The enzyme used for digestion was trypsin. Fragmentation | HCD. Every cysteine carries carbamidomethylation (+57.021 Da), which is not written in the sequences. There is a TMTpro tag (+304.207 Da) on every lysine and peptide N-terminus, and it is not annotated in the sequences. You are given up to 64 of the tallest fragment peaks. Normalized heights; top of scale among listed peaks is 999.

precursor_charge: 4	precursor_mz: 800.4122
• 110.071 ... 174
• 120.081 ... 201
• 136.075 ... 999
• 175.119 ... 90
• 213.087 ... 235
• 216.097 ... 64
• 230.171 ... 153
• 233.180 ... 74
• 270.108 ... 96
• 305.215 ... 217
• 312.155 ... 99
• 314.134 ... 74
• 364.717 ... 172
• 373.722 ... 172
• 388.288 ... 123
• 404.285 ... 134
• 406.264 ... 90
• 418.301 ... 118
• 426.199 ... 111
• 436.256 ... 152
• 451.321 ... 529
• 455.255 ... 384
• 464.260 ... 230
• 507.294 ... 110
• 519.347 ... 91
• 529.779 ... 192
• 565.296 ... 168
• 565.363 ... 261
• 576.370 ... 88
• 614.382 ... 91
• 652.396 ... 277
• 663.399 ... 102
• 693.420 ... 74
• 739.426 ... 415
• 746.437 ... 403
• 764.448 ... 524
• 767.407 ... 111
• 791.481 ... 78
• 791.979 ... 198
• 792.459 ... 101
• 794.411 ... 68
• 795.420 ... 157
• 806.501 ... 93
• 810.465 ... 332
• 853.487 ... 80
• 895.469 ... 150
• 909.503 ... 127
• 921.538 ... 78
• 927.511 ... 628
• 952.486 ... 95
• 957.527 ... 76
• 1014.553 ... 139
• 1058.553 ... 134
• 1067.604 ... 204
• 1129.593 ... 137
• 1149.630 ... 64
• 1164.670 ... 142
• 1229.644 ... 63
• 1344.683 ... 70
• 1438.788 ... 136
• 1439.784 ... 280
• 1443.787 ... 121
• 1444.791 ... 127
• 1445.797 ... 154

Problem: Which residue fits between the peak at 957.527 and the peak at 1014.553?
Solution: The spacing of 57.026 matches glycine (G), whose residue mass is 57.021.

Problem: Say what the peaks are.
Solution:
| m/z | ion |
|---|---|
| 451.32 | y1+ +K |
| 565.36 | y2+ +N |
| 652.40 | y3+ +S |
| 739.43 | y4+ +S |
| 810.47 | y5+ +A |
| 957.53 | y6+ +F |
| 1014.55 | y7+ +G |
| 1229.64 | y9+ +TN |
| 406.26 | b1+ +T |
| 519.35 | b2+ +I |
| 576.37 | b3+ +G |
| 663.40 | b4+ +S |
| 764.45 | b5+ +T |
| 927.51 | b6+ +Y |
| 1058.55 | b7+ +M |
| 1129.59 | b8+ +A |
| 1344.68 | b11+ +ASG |
| 792.46 | y5-H2O+ |
| 746.44 | b5-H2O+ |
| 909.50 | b6-H2O+ |
| 213.09 | PD internal |
| 216.10 | NT internal |
| 312.16 | PDV internal |
| 314.13 | TPD internal |
| 426.20 | PDVN internal |
| 120.08 | imm. F |
| 136.08 | imm. Y |
| 305.22 | cleaved tag |

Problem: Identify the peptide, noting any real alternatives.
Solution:
* TIGSTYMAASGVTPDVNTNGFASSNK 0.99

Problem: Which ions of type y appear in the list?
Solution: y1, y2, y3, y4, y5, y6, y7 and y9.